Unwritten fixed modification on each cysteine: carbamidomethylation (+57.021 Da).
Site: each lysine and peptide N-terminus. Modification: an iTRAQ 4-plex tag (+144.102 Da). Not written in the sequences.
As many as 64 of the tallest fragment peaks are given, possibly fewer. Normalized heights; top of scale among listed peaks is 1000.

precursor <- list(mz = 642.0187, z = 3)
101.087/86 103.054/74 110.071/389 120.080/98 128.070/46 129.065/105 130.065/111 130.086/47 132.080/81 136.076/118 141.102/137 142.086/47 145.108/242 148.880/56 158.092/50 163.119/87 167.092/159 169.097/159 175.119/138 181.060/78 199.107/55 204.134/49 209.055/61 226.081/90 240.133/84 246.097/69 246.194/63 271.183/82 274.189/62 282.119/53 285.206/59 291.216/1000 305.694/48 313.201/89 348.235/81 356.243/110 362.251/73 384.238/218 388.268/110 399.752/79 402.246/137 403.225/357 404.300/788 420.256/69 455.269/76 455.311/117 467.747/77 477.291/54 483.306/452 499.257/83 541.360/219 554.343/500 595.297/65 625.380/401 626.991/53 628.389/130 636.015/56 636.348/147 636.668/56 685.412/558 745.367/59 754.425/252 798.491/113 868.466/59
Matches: {"PAAVAAENEEIGSHIK": "high, 99%"}
Modifications: only the fixed ones
Elemental formula: C78[13C]6H138N22[15N]2O27
Calculated monoisotopic mass: 1923.0305 Da
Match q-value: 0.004
Source protein: Talin-1 (TLN1, Q9Y490)
Protein positions: 1902-1917
Taxon: Homo sapiens
Measured neutral mass: 1923.034 Da
Peak identities: [(291.216, "y1 +K"), (404.300, "y2 +I"), (541.360, "y3 +H"), (271.183, "y3^2+"), (628.389, "y4 +S"), (685.412, "y5 +G"), (798.491, "y6 +I"), (399.752, "y6^2+"), (313.201, "b2 +PA"), (384.238, "b3 +A"), (483.306, "b4 +V"), (554.343, "b5 +A"), (625.380, "b6 +A"), (754.425, "b7 +E"), (868.466, "b8 +N"), (274.189, "y1-NH3"), (305.694, "y4-H2O^2+"), (455.269, "y7-H2O^2+"), (285.206, "a2"), (356.243, "a3"), (455.311, "a4"), (636.015, "parent-H2O^3+"), (636.348, "parent-NH3^3+"), (282.119, "int. GSH"), (110.071, "imm H"), (145.108, "cleaved tag")]

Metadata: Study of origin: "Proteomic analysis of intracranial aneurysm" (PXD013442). Taxon: Homo sapiens. Conditions of this sample: material: brain vessel tissue; groups in itraq mix: control and three intracranial aneurysm subgroups (pooled). Protease: trypsin. Fragmentation was carried out by HCD, with LTQ Orbitrap as the instrument.